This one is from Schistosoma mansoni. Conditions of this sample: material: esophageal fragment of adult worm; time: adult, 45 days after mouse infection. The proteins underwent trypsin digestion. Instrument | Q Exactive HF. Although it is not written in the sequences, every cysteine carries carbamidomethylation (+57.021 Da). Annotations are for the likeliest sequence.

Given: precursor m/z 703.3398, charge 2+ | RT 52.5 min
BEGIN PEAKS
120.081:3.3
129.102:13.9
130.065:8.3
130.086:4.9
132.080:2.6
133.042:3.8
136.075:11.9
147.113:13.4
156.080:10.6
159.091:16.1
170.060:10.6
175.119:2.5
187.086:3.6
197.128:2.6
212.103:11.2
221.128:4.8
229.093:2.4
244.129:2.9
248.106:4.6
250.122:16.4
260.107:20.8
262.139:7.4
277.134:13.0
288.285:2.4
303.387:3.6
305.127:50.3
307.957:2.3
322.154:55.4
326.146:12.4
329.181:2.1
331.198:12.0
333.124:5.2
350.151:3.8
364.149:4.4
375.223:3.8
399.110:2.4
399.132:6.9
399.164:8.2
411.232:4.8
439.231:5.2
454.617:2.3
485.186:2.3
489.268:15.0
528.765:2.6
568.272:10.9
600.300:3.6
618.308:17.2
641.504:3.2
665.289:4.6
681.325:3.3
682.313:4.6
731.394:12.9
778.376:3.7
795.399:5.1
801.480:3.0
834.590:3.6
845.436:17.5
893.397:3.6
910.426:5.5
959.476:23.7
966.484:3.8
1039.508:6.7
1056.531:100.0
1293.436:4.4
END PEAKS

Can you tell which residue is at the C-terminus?
Lysine (K)

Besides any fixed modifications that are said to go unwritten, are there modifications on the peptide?
No reportable modification.

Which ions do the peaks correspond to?
y9 1056.531, a2 322.154, y8 959.476, y7 845.436, y5 618.308, Imm-W 159.091, y4 489.268, y1-H2O 129.102, y1 147.113, y6 731.394, int. PNN 326.146, Imm-Y 136.075, int. PN 212.103, int. PNNLE 568.272, y2 262.139, y9-NH3 1039.508, int. PNNL 439.231, y1-NH3 130.086, int. PNNLEN 682.313, y3 375.223, b2 350.151, y5-H2O 600.300, y2-H2O 244.129, y9++ 528.765, int. NN 229.093

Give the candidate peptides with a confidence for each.
WYPNNLENLDK, confident

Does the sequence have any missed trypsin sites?
None were missed.